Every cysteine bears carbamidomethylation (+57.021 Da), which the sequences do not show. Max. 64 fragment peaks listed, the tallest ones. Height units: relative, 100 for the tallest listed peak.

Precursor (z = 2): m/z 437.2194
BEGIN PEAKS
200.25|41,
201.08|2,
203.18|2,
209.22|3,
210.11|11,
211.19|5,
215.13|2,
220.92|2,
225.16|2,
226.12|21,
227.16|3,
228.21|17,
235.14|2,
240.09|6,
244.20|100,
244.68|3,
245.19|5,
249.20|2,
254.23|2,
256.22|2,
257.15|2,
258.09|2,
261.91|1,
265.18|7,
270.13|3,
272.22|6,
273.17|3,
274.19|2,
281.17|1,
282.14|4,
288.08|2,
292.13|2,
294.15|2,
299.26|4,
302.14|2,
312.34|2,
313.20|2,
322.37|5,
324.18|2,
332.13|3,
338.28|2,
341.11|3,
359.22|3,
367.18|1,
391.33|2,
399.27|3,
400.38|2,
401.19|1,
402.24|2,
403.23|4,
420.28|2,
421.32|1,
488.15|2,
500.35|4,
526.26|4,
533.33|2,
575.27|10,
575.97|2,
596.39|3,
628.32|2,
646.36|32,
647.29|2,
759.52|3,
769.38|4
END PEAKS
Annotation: 244.20 y2 +PK; 359.22 y3 +D; 244.68 y4²⁺ +E; 575.27 y5 +S; 646.36 y6 +A; 759.52 y7 +L; 228.21 b2 +NL; 299.26 b3 +A; 226.12 y2-H2O; 628.32 y6-H2O; 210.11 b2-H2O; 282.14 b3-NH3; 200.25 a2; 647.29 y6 iso1
Putative IDs: {"NLASEDPK": 0.99}
Elemental formula: C36H60N10O15
Intensity explained: 66%
Backbone bonds with an ion: 6 of 7
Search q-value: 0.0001
Taxon: Homo sapiens
Measured neutral mass: 872.424 Da
Order taken from the database: P7-K8

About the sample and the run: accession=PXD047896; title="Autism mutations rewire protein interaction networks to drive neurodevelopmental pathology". The biological source of the sample is Homo sapiens. Experimental condition: method: Orbitrap Fusion Lumos, label-free. Digestion of the proteins employed trypsin. MS2 fragmentation method: HCD. The fragment scans are low resolution (about ±0.5 m/z).